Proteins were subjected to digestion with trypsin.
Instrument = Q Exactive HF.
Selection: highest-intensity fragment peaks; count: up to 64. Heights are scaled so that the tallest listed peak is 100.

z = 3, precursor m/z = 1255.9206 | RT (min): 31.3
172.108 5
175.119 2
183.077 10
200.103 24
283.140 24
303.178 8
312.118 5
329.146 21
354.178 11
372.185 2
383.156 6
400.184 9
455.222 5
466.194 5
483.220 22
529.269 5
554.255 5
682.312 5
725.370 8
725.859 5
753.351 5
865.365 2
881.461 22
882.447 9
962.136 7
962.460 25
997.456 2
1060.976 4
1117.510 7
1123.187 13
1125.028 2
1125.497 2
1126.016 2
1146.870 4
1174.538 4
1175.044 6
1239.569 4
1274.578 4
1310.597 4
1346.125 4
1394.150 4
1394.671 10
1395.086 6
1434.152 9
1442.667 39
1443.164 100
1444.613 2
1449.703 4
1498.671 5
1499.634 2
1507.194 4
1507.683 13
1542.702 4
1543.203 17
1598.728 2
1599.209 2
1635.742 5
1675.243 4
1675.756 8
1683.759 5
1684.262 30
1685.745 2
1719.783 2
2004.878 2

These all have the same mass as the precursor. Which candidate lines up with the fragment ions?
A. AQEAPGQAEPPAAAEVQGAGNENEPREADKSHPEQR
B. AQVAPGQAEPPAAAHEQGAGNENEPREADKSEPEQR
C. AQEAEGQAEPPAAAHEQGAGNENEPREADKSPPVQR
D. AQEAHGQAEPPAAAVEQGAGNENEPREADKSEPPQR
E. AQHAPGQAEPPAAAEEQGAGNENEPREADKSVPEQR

A = AQEAPGQAEPPAAAEVQGAGNENEPREADKSHPEQR. For the b and y ions, the match counts are 22 for A, 4 for B, 6 for C, 6 for D and 5 for E.

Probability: 99%
Fragment matches: [(175.119, "y1"), (303.178, "y2"), (529.269, "y4"), (881.461, "y7"), (1449.703, "y12"), (725.370, "y12^2+"), (1060.976, "y19^2+"), (1125.028, "y20^2+"), (1174.538, "y21^2+"), (1274.578, "y23^2+"), (1394.150, "y26^2+"), (1442.667, "y27^2+"), (1542.702, "y29^2+"), (1683.759, "y32^2+"), (200.103, "b2"), (329.146, "b3"), (400.184, "b4"), (554.255, "b6"), (682.312, "b7"), (753.351, "b8"), (1443.164, "b29^2+"), (1507.194, "b30^2+"), (1675.756, "y14-NH3"), (1675.243, "y32-NH3^2+"), (183.077, "b2-NH3"), (312.118, "b3-NH3"), (383.156, "b4-NH3"), (865.365, "b9-NH3"), (1685.745, "b18-NH3"), (1434.152, "b29-H2O^2+"), (1498.671, "b30-NH3^2+"), (172.108, "a2"), (372.185, "a4"), (283.140, "int(PGQ)"), (354.178, "int(APGQ)"), (483.220, "int(PGQAE)"), (1175.044, "y21^2+ 13C"), (1507.683, "b30^2+ 13C")]